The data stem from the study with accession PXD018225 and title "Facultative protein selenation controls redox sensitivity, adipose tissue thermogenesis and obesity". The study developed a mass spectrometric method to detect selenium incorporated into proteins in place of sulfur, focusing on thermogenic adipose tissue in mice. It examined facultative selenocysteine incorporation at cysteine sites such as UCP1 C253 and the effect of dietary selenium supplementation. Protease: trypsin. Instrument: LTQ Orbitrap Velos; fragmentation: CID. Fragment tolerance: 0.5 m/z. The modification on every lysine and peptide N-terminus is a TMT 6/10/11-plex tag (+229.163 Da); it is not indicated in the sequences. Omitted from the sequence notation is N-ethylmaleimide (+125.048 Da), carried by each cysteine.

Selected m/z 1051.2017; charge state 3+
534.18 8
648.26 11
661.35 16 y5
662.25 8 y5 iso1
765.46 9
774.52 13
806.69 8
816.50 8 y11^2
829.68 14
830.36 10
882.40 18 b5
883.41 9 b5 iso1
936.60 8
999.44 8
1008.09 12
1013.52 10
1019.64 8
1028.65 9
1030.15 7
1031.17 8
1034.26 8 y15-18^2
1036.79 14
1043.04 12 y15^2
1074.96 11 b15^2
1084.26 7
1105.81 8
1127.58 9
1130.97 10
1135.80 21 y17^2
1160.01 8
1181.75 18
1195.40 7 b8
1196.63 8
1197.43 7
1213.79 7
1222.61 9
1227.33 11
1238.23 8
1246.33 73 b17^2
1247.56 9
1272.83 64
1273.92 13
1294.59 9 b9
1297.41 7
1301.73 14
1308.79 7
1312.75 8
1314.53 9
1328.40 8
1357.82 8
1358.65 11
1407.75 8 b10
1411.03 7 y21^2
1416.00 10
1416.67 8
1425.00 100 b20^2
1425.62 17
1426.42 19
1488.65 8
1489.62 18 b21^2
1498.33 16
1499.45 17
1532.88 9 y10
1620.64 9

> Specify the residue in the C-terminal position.
Arginine, symbol R.

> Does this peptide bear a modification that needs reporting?
No, there is none to report.

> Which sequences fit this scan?
TYSWDNAQVILVGNKCDLEDER (prob. 0.99)

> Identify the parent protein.
Ras-related protein Rab-3D (Rab3d, P35276), residues 122 to 143.

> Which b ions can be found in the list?
b5, b8, b9, b10, b15, b17, b20 and b21.